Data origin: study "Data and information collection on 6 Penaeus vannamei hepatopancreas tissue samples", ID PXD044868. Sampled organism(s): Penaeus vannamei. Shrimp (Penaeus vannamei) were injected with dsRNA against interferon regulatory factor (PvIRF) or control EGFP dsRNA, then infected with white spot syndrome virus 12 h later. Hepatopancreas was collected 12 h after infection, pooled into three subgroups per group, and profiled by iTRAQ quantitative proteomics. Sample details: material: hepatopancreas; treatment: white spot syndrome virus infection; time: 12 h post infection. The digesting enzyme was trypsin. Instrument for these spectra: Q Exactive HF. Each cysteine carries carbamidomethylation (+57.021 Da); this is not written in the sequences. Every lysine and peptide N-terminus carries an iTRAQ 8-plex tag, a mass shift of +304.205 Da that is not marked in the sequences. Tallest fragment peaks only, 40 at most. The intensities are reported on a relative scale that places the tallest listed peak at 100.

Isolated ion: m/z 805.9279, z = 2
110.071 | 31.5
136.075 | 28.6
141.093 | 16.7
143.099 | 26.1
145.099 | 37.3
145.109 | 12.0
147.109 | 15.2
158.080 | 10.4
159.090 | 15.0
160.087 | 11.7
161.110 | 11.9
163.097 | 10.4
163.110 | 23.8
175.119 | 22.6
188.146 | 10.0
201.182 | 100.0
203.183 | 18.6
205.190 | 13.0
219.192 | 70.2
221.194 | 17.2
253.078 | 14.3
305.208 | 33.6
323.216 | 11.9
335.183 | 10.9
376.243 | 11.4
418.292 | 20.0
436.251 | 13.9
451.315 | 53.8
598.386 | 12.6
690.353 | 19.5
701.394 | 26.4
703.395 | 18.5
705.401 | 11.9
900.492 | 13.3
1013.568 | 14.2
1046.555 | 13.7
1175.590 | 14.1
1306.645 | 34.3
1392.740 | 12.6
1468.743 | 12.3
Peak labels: 175.119 [y1], 436.251 [b1], 1046.555 [y10], 1175.590 [y11]
Possible sequences: {"MEALEEGGLTTR": "low"}
Neutral mass: 1609.841 Da